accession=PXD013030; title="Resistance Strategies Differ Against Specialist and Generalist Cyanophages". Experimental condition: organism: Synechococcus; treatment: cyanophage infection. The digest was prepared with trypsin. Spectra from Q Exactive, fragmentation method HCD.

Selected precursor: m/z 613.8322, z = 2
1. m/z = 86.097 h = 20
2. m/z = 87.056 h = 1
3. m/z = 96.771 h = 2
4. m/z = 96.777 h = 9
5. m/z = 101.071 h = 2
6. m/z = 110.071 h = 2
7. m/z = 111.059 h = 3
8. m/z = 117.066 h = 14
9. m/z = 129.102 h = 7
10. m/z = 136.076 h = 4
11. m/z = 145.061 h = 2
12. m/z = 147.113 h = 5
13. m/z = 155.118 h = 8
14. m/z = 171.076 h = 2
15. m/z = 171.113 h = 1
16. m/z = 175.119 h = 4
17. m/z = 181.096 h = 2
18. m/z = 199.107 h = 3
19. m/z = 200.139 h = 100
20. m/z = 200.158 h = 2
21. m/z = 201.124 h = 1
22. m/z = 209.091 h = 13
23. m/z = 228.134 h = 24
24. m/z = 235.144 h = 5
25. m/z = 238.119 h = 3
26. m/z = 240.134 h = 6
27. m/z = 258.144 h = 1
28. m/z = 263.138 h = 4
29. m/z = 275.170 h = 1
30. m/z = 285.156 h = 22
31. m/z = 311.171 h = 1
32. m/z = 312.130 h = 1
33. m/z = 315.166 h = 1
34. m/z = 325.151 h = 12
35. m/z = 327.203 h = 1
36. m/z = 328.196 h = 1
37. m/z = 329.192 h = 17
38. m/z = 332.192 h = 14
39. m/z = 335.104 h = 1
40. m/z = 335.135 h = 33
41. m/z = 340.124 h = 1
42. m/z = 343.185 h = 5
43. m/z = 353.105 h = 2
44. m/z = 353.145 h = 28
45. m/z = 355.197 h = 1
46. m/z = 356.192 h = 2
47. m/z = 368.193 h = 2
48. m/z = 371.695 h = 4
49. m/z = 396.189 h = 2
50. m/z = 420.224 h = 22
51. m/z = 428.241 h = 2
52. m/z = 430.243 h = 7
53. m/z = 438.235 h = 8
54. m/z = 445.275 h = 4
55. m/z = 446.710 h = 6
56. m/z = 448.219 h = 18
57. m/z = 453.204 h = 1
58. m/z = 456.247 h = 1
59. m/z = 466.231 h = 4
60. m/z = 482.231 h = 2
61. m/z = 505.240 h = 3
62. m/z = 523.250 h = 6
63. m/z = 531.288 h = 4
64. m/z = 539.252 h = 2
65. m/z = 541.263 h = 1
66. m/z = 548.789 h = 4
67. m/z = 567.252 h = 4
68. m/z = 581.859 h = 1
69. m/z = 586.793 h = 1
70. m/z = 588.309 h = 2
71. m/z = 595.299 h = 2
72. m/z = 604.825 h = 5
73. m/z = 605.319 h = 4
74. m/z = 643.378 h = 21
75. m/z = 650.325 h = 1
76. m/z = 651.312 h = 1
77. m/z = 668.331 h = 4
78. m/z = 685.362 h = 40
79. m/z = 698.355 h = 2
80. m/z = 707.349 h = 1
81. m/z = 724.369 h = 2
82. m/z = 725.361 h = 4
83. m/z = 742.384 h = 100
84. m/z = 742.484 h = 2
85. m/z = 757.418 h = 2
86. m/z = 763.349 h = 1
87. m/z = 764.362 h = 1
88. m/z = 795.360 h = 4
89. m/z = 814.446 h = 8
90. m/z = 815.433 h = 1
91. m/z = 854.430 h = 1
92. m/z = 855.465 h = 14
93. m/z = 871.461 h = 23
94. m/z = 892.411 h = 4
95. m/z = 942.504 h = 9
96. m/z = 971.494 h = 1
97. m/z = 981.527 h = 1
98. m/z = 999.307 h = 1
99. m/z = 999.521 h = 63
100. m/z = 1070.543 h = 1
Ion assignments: none
Top candidate: unassigned